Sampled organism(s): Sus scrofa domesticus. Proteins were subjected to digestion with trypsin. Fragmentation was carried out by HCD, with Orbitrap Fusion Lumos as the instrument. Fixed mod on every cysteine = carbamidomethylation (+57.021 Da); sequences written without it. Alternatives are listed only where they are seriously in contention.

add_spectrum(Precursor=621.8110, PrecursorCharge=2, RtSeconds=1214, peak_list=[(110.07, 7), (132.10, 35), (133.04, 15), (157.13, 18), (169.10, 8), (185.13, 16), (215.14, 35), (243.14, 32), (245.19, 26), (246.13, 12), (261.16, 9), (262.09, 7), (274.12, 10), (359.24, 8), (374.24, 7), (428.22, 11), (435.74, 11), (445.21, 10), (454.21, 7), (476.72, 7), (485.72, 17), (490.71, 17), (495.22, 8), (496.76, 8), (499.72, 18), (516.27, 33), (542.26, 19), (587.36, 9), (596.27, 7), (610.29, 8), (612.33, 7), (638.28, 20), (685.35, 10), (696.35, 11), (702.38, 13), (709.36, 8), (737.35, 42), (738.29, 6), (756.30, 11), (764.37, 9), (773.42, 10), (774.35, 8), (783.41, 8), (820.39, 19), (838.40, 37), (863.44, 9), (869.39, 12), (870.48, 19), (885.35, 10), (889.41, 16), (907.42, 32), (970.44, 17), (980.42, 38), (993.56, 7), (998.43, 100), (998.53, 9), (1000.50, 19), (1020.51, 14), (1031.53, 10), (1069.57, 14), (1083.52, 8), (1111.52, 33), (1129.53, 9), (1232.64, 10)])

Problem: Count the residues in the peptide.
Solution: Residue count: 10.

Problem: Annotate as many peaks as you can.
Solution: y1+ +L at 132.10, y2+ +L at 245.19, y9+ at 1129.53, b2+ +LE at 243.14, b5+ +EEH at 638.28, b6+ +V at 737.35, b7+ +T at 838.40, b8+ +C at 998.43, b8++ at 499.72, b9+ +L at 1111.52, b7-H2O+ at 820.39, b8-H2O+ at 980.42, b8-H2O++ at 490.71, a2+ at 215.14, a5+ at 610.29, a6+ at 709.36, a8+ at 970.44, a9+ at 1083.52, CL-CO internal at 246.13, TC internal at 262.09, CL internal at 274.12, EEHV internal at 495.22, immonium H at 110.07, immonium C(cam) at 133.04

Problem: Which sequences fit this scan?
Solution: LEEEHVTCLL
Estimated confidence: confident, 99%